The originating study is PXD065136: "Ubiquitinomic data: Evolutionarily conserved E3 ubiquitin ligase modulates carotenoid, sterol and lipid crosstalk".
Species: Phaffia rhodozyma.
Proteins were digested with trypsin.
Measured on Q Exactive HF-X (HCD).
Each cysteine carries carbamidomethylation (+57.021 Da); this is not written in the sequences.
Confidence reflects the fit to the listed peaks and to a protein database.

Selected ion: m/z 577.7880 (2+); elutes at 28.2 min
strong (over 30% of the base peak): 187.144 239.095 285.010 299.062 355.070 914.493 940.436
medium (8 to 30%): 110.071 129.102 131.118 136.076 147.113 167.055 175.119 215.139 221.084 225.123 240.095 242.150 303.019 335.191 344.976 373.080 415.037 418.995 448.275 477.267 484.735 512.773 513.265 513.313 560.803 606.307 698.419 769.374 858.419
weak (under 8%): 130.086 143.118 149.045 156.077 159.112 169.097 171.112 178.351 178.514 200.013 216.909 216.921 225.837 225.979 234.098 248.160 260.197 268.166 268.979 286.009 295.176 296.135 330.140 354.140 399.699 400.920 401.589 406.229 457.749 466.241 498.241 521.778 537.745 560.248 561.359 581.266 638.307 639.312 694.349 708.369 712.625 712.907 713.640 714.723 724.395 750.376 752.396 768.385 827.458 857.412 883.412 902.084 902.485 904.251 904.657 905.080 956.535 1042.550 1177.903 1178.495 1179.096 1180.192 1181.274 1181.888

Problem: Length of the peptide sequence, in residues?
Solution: The peptide is 11 residues long.

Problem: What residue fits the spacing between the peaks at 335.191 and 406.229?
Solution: A difference of 71.038 is observed; it matches alanine (A), residue mass 71.037.

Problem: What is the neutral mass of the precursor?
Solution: The expression (m/z − 1.00728) × 2 evaluates to 1153.561 Da.

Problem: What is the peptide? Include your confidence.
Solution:
1) TLGNYEAASTK - 0.99

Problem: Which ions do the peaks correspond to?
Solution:
147.113 → y(1)
248.160 → y(2)
335.191 → y(3)
406.229 → y(4)
477.267 → y(5)
606.307 → y(6)
769.374 → y(7)
883.412 → y(8)
940.436 → y(9)
215.139 → b(2)
129.102 → y(1)-H2O
130.086 → y(1)-NH3
187.144 → a(2)
136.076 → imm Y

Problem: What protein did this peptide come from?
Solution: Iron-sulfur clusters transporter ATM1, mitochondrial (A0A0F7SI41), residues 329 to 339.

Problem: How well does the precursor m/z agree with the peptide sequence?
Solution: With a calculated m/z of 577.7880, the error comes to -0.1 ppm.

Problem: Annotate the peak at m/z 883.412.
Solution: The m/z 883.412 peak is y(8), meaning the last 8 residues (NYEAASTK), charge 1+.